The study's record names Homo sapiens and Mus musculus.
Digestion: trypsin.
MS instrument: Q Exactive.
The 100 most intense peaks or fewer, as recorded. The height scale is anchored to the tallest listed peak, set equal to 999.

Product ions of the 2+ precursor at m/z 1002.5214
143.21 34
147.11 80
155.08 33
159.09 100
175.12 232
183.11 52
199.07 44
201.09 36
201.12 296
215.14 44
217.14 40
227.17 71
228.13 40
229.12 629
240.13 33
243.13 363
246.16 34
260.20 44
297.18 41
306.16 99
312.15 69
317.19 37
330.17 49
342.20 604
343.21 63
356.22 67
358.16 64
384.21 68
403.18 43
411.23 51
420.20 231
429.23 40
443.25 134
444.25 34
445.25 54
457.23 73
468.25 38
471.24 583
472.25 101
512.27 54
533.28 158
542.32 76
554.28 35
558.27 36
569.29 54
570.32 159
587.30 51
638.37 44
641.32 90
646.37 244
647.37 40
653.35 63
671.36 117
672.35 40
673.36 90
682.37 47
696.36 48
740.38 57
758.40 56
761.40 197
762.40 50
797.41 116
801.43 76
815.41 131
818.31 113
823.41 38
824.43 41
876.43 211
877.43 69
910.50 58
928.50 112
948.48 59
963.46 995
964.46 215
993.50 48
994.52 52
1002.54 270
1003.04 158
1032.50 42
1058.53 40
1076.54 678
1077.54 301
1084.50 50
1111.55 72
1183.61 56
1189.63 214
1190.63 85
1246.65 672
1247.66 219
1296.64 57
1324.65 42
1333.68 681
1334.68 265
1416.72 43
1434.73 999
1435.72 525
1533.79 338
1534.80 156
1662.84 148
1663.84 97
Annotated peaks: 175.12 y1, 201.12 a2, 215.14 int LE-28, 227.17 int LL, 228.13 int IN, 229.12 b2, 243.13 int LE, 306.16 y2, 312.15 int EVT-18, 330.17 int EVT, 342.20 b3, 343.21 b3 13C, 356.22 int LLE, 403.18 y3-17, 420.20 y3, 429.23 int LISD, 443.25 a4, 444.25 a4 13C, 457.23 int DDII, 471.24 b4, 472.25 b4 13C, 533.28 y4, 542.32 a5, 570.32 b5, 646.37 y5, 647.37 y5 13C, 653.35 b6-18, 671.36 b6, 740.38 b7-18, 758.40 b7, 761.40 y6, 762.40 y6 13C, 797.41 b8-18, 815.41 b8, 823.41 y15-17(2+), 876.43 y7, 877.43 y7 13C, 910.50 b9-18, 928.50 b9, 963.46 y8, 964.46 y8 13C, 1058.53 y9-18, 1076.54 y9, 1077.54 y9 13C, 1189.63 y10, 1190.63 y10 13C, 1246.65 y11, 1247.66 y11 13C, 1333.68 y12, 1334.68 y12 13C, 1416.72 y13-18, 1434.73 y13, 1435.72 y13 13C, 1533.79 y14, 1534.80 y14 13C, 1662.84 y15, 1663.84 y15 13C
Proposed peptide: DLLEVTSGLISDDIINMR (0.99)
Elemental formula: C85H146N22O31S; Calculated monoisotopic mass: 2003.0245 Da; Precursor error: +1.9 ppm; Cleavages seen: 16 of 17